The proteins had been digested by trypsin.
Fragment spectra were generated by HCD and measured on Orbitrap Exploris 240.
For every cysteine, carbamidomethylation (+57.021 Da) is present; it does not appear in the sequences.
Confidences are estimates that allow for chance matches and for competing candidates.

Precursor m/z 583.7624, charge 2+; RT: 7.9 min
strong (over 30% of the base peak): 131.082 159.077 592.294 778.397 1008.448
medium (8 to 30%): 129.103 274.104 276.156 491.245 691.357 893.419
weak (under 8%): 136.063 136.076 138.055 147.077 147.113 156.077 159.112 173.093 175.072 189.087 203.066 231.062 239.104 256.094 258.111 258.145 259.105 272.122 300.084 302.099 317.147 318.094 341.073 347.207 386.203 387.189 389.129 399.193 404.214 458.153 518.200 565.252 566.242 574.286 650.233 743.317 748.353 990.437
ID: SADDSVTSQEK (very strong)
Precursor error: +0.3 ppm
Matched intensity: 87%
Bond coverage: 9 of 10
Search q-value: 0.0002
Precursor neutral mass: 1165.510 Da
Fragment annotation: 129.10 (y_1-H2O); 131.08 (a_2); 147.11 (y_1); 159.08 (b_2); 175.07 (internal DS-CO); 189.09 (internal TS); 203.07 (internal DS); 231.06 (internal DD); 256.09 (b_3-H2O); 258.15 (y_2-H2O); 274.10 (b_3); 276.16 (y_2); 300.08 (internal DDS-H2O); 302.10 (internal ADD); 317.15 (internal TSQ); 318.09 (internal DDS); 386.20 (y_3-H2O); 387.19 (y_3-NH3); 389.13 (b_4); 404.21 (y_3); 458.15 (b_5-H2O); 491.25 (y_4); 574.29 (y_5-H2O); 592.29 (y_5); 691.36 (y_6); 778.40 (y_7); 893.42 (y_8); 990.44 (y_9-H2O); 1008.45 (y_9)